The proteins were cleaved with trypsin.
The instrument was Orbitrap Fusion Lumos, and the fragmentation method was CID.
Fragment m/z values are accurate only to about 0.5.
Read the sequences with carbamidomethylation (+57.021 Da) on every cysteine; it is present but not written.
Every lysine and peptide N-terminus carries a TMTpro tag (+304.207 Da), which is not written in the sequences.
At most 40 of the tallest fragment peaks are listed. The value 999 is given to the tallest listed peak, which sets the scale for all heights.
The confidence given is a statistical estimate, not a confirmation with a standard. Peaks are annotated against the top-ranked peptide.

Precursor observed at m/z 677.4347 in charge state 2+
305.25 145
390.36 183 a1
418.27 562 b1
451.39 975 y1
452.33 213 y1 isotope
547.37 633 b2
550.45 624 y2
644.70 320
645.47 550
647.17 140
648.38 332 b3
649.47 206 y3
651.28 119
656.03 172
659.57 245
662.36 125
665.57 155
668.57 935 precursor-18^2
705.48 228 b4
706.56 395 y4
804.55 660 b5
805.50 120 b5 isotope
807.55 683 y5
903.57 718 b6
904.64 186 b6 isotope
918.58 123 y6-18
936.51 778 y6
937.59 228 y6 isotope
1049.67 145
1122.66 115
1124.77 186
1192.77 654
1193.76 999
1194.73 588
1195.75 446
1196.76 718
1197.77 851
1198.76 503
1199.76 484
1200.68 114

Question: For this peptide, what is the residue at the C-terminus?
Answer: Lysine [K].

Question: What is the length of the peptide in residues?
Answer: It contains 7 residues.

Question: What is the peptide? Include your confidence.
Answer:
1) LETGVVK, 0.99

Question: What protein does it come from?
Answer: Neuronal migration protein doublecortin (Dcx, Q9ESI7), residues 220 to 226.

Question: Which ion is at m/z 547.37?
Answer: m/z 547.37, ion b2, the first 2 residues (LE), charge 1+.

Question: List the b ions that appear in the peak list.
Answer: b1, b2, b3, b4, b5 and b6.